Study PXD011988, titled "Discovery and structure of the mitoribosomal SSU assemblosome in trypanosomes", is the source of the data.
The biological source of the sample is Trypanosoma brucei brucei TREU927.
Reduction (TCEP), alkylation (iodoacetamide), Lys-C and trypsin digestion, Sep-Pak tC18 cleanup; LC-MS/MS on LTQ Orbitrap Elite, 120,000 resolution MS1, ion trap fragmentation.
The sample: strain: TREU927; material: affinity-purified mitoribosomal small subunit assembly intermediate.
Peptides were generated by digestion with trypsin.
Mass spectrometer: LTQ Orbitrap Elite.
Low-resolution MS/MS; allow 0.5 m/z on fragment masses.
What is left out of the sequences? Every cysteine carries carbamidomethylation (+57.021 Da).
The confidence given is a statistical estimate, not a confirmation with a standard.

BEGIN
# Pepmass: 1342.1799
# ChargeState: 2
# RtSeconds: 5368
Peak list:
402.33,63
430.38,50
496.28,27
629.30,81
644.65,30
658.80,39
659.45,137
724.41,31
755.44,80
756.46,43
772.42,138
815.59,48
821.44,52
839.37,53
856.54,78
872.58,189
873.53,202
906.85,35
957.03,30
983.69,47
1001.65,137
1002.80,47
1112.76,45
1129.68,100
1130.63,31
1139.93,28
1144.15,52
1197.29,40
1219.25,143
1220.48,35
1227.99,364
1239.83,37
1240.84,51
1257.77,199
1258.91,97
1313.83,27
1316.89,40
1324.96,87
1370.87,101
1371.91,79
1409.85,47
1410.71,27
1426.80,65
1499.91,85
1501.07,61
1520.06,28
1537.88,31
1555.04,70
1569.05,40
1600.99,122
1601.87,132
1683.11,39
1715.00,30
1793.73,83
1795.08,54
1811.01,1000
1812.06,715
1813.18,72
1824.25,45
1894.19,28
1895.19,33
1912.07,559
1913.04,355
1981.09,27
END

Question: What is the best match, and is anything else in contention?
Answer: NDPANFITPLTEIQQEGWNIINR
Confidence: 99%

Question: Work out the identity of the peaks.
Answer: 402.33 is y3, 629.30 is y5, 659.45 is b6, 755.44 is b7-NH3, 756.46 is b7-NH3 isotope, 772.42 is b7, 815.59 is y6, 856.54 is b8-NH3, 872.58 is y7, 873.53 is b8, 983.69 is y8-H2O, 1001.65 is y8, 1002.80 is y8 isotope, 1112.76 is y9-NH3, 1129.68 is y9, 1130.63 is y9 isotope, 1227.99 is y21++, 1239.83 is y10-H2O, 1240.84 is y10-NH3, 1257.77 is y10, 1258.91 is y10 isotope, 1313.83 is b12, 1370.87 is y11, 1371.91 is y11 isotope, 1409.85 is b13-NH3, 1410.71 is b13-NH3 isotope, 1426.80 is b13, 1499.91 is y12, 1501.07 is y12 isotope, 1537.88 is b14-NH3, 1555.04 is b14, 1600.99 is y13, 1601.87 is y13 isotope, 1795.08 is b16-NH3, 1811.01 is y15, 1894.19 is y16-H2O, 1895.19 is y16-H2O isotope, 1912.07 is y16, 1913.04 is y16 isotope

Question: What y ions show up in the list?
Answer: y3, y5, y6, y7, y8, y9, y10, y11, y12, y13, y15, y16 and y21.